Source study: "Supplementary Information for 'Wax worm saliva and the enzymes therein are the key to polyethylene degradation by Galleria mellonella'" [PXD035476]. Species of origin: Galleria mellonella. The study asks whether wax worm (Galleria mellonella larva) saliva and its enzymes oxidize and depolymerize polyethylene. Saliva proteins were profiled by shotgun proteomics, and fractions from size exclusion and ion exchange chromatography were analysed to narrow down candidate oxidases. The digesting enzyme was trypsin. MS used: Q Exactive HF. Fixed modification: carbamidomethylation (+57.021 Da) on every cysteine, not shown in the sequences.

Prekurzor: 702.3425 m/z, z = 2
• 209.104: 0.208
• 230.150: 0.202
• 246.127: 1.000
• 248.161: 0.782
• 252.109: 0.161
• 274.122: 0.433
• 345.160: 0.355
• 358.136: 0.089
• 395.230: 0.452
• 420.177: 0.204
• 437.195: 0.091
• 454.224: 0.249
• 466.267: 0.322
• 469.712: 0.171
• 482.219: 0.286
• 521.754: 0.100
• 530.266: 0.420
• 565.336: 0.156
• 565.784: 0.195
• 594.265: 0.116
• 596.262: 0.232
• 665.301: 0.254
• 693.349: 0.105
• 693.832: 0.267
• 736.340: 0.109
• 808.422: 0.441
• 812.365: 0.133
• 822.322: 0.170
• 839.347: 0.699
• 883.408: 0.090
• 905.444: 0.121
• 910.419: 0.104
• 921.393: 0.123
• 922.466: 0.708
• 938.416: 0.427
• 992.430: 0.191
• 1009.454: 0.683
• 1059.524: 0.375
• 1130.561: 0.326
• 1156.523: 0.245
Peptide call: CLAHNGGEVAFTK
Confidence in the match: 99%
Chemical formula: C60H94N18O19S
Monoisotopic mass: 1402.6663 Da
Share of listed intensity explained: 92%
Bonds covered: 8 of 12
Protein match: Transferrin (LOC113509694, Q6UQ29)
Explained peaks: AH internal 209.104, y2-H2O 230.150, a2 246.127, y2 248.161, HN internal 252.109, b2 274.122, b3 345.160, NGGE internal 358.136, y3 395.230, b8²⁺ 420.177, a4 454.224, y4 466.267, b9²⁺ 469.712, b4 482.219, y10-NH3²⁺ 521.754, y10²⁺ 530.266, y5 565.336, y11²⁺ 565.784, b5 596.262, precursor-NH3²⁺ 693.832, y8 808.422, b8-NH3 822.322, b8 839.347, y9-NH3 905.444, a9 910.419, b9-NH3 921.393, y9 922.466, b9 938.416, b10-NH3 992.430, b10 1009.454, y10 1059.524, y11 1130.561, b11 1156.523